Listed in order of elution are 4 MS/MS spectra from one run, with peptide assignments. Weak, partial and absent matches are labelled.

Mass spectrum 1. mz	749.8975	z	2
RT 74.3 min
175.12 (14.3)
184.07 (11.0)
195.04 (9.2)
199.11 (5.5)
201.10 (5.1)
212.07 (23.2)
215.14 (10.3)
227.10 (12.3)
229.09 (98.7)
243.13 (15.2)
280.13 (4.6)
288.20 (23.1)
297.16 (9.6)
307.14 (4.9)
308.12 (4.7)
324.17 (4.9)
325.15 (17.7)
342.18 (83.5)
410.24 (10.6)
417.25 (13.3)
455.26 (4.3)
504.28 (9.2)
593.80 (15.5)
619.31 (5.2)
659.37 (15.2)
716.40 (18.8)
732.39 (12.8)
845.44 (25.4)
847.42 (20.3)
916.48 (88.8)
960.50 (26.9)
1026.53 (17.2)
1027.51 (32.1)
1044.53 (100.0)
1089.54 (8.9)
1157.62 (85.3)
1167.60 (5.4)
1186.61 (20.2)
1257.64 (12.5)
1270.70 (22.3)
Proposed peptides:
#1 NNLLQAELE(cam)ELR: tentative, 40%
#2 NNLLQAE(cam)LEELR: speculative, 30%
The site of the modification is ambiguous.
Interpreted peaks for the first candidate: y1 175.12; a2 201.10; b2-17 212.07; EL-28 internal 215.14; b2 229.09; EL internal 243.13; y2 288.20; b3-18 324.17; b3-17 325.15; b3 342.18; y3 417.25; b4 455.26; y5 716.40; y6 845.44; y7 916.48; y8-18 1026.53; y8-17 1027.51; y8 1044.53; y9 1157.62; y10 1270.70

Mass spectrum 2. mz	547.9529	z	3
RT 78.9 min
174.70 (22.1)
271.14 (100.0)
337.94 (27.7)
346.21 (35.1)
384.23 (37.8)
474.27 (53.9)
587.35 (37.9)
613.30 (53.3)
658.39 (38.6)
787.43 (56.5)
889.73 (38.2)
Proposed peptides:
#1 (fo)-NKLNDLEEALQQAK: tentative, 55%
#2 NK(fo)LNDLEEALQQAK: speculative, 35%
The site of the modification is ambiguous.
Source protein: Keratin, type II cytoskeletal 2 epidermal (KRT2, P35908)
Position in protein: 440-453
Interpreted peaks for the first candidate: b2 271.14; y3 346.21; b3 384.23; y4 474.27; y5 587.35; b5 613.30; y6 658.39; y7 787.43

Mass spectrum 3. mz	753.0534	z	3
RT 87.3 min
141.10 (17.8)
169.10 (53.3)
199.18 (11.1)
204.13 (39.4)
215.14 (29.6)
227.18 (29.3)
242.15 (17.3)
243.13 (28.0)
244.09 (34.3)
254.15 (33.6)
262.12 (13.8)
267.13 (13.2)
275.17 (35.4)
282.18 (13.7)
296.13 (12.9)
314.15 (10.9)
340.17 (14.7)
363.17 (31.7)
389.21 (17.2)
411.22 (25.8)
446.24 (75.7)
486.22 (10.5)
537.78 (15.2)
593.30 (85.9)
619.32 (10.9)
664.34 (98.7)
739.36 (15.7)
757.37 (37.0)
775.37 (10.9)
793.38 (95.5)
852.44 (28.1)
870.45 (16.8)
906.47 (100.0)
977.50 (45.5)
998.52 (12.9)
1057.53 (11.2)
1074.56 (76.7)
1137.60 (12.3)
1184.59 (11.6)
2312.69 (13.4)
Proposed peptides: unknown

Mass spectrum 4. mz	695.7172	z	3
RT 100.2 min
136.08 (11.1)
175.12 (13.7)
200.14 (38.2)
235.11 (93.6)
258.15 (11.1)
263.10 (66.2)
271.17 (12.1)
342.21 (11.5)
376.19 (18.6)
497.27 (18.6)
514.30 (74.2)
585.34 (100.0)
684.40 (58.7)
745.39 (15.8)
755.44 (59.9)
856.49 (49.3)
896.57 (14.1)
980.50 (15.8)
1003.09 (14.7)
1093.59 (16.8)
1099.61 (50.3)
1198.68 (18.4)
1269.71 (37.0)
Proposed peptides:
#1 DFLAGGIAAAVSK(fo)TAVAPIER: good, 90%
Source protein: ADP/ATP translocase 1 (Slc25a4, P48962)
Position in protein: 11-31
Residues whose order the peaks leave open: D1-F2, A4-A8, S12-K13, P18-E20
Interpreted peaks: y1 175.12; a2 235.11; K(fo)T internal 258.15; b2 263.10; b3 376.19; y4-17 497.27; y4 514.30; y5 585.34; y6 684.40; b8 745.39; y7 755.44; y8 856.49; y10 1099.61; y11 1198.68; y12 1269.71

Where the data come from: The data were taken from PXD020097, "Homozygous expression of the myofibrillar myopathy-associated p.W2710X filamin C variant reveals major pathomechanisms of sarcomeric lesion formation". Species: Mus musculus. Digestion enzyme: trypsin. The instrument in this experiment was Q Exactive.